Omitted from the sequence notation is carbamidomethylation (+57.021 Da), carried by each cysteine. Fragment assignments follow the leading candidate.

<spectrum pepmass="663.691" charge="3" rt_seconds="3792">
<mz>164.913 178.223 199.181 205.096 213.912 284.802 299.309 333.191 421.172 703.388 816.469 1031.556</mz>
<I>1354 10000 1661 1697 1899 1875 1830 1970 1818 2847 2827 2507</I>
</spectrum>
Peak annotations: 333.191 (y2+), 703.388 (y4+), 816.469 (y5+), 1031.556 (y7+)
Possible identities: {"SNSLKPLSMSQLK[+114.0429]QWK": "very likely, 90%"}
Mods: a diglycine remnant of ubiquitin on K13; Intensity explained: 31%; Bonds covered: 4 of 15; Source protein: DNA repair and recombination protein RAD54B (RAD54B, Q9Y620); Taxon: Homo sapiens; Residues the ladder does not order: S1-M9, S10-Q11, K13-Q14, W15-K16

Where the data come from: Species sampled: Homo sapiens. Conditions of this sample: strain: HEK293T; material: cells; genotype: mysterin RING finger mutant (H4014N) overexpression; extract: K-ε-GG ubiquitin remnant peptide enrichment. Digestion of the proteins employed trypsin. Fragmentation was carried out by HCD, with Orbitrap Fusion Lumos as the instrument.